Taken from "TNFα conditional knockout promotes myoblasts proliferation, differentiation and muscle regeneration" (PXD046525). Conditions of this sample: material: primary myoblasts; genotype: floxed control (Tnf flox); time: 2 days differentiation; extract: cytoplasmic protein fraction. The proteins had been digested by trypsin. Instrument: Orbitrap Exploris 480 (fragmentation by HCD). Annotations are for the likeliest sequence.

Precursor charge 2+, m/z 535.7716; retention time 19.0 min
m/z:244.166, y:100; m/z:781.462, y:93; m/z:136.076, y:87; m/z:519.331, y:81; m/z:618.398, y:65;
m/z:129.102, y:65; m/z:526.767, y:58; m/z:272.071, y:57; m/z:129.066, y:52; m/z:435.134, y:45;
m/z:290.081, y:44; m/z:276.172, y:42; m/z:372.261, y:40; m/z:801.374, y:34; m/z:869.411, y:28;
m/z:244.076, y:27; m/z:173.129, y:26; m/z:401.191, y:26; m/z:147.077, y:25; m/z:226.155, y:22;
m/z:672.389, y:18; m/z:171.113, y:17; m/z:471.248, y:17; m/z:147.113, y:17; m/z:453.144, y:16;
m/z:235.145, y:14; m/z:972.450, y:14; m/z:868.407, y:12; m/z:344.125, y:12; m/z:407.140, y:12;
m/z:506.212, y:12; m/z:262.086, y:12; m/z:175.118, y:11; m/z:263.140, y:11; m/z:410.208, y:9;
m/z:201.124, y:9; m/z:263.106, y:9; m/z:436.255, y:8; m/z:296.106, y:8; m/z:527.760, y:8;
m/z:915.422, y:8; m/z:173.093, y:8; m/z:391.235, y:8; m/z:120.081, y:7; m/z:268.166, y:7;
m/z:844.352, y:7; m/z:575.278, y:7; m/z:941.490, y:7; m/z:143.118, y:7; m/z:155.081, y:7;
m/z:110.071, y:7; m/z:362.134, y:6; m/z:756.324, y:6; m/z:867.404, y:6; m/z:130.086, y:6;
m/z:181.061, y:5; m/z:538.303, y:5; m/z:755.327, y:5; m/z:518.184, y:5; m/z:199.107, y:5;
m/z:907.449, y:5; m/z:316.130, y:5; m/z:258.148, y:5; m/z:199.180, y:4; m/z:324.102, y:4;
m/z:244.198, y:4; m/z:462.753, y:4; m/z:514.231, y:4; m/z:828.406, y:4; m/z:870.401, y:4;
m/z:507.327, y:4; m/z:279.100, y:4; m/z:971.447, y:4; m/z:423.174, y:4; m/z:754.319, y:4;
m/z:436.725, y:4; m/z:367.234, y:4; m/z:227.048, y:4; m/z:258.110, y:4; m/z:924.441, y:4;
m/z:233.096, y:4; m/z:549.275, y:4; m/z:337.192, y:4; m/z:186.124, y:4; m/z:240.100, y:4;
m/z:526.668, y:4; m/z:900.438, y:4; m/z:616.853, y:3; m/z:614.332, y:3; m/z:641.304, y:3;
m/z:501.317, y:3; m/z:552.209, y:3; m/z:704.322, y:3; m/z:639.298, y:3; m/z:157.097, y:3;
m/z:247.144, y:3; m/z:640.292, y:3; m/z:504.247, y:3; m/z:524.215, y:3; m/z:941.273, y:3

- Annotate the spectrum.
  147.11 (y1) | 244.17 (y2) | 372.26 (y3) | 519.33 (y4) | 618.40 (y5) | 781.46 (y6) | 391.24 (y6++) | 941.49 (y7) | 471.25 (y7++) | 290.08 (b2) | 453.14 (b3) | 552.21 (b4) | 924.44 (b7) | 129.10 (y1-H2O) | 130.09 (y1-NH3) | 226.16 (y2-H2O) | 501.32 (y4-H2O) | 272.07 (b2-H2O) | 435.13 (b3-H2O) | 262.09 (a2) | 524.22 (a4) | 526.77 (precursor-H2O++) | 235.15 (int YV-CO) | 247.14 (int VF) | 263.14 (int YV) | 276.17 (int FK) | 296.11 (int C[Carbamidomethyl]Y-CO) | 324.10 (int C[Carbamidomethyl]Y) | 410.21 (int YVF) | 538.30 (int YVFK) | 120.08 (immonium F) | 136.08 (immonium Y)

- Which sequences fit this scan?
  EC[Carbamidomethyl]YVFKPK
Reliability: firm, 99%